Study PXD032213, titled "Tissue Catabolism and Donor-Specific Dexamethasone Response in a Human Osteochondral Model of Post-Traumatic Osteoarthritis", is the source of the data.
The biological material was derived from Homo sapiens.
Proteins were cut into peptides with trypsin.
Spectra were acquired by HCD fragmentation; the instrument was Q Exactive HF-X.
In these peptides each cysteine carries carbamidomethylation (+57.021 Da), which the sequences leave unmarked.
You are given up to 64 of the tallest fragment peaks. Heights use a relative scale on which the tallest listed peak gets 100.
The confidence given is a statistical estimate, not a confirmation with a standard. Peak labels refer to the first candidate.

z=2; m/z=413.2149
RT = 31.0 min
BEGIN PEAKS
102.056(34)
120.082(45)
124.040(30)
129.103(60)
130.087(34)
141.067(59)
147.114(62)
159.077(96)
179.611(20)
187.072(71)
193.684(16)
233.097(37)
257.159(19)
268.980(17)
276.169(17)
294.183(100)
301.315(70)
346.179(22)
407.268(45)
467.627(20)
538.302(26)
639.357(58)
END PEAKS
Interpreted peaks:
ion	m/z
y1 +K	147.114
y2 +F	294.183
y3 +I	407.268
y5 +TM	639.357
b2 +GE	187.072
y1-H2O	129.103
y1-NH3	130.087
a2	159.077
internal TM	233.097
internal TMI	346.179
imm E	102.056
imm F	120.082
Peptide call: GETMIFK
Chance of being right: 0.99
PTMs: none
Formula: C37H60N8O11S
Precursor mass error: +6.1 ppm
Intensity explained: 69%
Neutral mass: 824.415 Da
Stretches of unproven order: G1-E2, T3-M4